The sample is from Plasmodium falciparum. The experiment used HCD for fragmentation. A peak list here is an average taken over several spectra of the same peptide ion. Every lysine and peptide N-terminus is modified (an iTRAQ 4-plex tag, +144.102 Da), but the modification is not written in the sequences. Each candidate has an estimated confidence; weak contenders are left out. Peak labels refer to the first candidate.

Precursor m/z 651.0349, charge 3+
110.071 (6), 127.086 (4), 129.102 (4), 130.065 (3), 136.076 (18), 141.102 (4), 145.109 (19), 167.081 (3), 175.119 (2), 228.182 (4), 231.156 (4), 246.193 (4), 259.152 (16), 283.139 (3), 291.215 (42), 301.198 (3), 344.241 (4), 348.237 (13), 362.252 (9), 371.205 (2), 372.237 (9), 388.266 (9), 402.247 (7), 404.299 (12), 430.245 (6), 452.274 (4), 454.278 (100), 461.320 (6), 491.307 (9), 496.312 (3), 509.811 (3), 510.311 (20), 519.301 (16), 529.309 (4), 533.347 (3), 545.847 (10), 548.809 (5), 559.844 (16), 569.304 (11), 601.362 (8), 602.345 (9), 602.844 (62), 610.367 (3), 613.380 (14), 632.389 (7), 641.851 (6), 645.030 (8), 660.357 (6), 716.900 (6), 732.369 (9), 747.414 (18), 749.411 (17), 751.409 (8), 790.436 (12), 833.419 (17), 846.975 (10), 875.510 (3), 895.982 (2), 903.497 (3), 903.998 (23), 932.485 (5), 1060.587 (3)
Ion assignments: [(291.22, "y1"), (454.28, "y2"), (569.30, "y3"), (732.37, "y4"), (833.42, "y5"), (932.49, "y6"), (602.84, "y7++"), (660.36, "y8++"), (716.90, "y9++"), (790.44, "y10++"), (846.98, "y11++"), (259.15, "b1"), (372.24, "b2"), (519.30, "b3"), (632.39, "b4"), (747.41, "b5"), (510.31, "b6++"), (559.84, "b7++"), (610.37, "b8++"), (749.41, "b10++"), (601.36, "b8-H2O++"), (231.16, "a1"), (344.24, "a2"), (491.31, "a3"), (645.03, "precursor-H2O+++"), (136.08, "Imm-Y"), (145.11, "whole tag")]
Match: NIFLDKVTYDYK
Conf.: 0.99
Elemental formula: C84[13C]9H143N18[15N]3O24
Monoisotopic mass: 1950.0828 Da
Share of listed intensity explained: 69%
Bonds covered: 11 of 11
Residues whose order the peaks leave open: none